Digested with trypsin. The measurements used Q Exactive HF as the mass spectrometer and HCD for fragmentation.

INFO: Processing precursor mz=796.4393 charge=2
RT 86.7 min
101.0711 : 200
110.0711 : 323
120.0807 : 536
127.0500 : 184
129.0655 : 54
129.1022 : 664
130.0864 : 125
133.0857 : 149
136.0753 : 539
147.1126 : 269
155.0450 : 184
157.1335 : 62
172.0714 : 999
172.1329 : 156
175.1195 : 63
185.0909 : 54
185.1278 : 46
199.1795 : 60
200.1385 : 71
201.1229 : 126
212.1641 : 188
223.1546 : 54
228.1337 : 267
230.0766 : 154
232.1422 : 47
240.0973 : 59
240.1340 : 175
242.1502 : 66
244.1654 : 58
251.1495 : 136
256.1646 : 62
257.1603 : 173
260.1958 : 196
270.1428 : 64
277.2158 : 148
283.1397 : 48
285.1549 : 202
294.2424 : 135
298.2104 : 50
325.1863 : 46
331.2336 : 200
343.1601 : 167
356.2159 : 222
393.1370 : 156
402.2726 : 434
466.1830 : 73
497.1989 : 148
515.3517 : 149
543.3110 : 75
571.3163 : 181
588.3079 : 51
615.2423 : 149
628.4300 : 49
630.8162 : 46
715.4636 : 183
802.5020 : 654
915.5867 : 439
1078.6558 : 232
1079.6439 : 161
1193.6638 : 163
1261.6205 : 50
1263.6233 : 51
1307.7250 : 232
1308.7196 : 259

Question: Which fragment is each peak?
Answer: 172.0714 b2; 129.1022 y1-H2O; 802.5020 y8; 136.0753 imm Y; 915.5867 y9; 402.2726 y4; 147.1126 y1; 228.1337 internal NI; 1308.7196 y12 isotope; 1307.7250 y12; 1078.6558 y10; 285.1549 b3; 331.2336 y3; 260.1958 y2; 155.0450 b2-NH3; 715.4636 y7; 257.1603 a3; 343.1601 internal IND; 1193.6638 y11; 393.1370 internal NDY; 230.0766 internal ND; 515.3517 y5; 497.1989 b5-NH3; 201.1229 internal LS; 130.0864 y1-NH3; 200.1385 internal NI-CO; 256.1646 internal IAA; 157.1335 internal IA-CO; 1261.6205 b12; 298.2104 internal LIA; 628.4300 y6; 185.1278 internal IA

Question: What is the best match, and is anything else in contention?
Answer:
1. GNINDYLSSLIAALK (prob. 0.99)

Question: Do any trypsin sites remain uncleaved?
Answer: There are none.

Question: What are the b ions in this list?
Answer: b2, b3 and b12.

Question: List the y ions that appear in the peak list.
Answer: y1, y2, y3, y4, y5, y6, y7, y8, y9, y10, y11 and y12.

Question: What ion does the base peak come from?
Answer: The ion at m/z 172.0714 is b2, corresponding to the first 2 residues (GN), charge 1+.